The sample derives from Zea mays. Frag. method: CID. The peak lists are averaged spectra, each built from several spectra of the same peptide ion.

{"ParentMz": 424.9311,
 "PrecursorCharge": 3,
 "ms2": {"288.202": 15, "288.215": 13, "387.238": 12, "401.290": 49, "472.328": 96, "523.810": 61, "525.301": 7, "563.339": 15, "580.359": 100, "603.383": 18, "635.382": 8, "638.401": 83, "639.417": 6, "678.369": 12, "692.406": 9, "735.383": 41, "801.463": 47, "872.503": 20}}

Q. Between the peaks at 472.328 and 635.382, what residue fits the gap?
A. The gap equals 163.054 and corresponds to tyrosine (Y), which has a residue mass of 163.063.

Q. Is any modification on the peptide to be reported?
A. No modification to report.

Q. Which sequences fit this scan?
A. ILRPTGYAIIR [99%]

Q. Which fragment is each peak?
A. 288.202 (y2), 401.290 (y3), 472.328 (y4), 635.382 (y5), 692.406 (y6), 523.810 (y9²⁺), 580.359 (y10²⁺), 387.238 (y10³⁺), 638.401 (b6), 801.463 (b7), 872.503 (b8)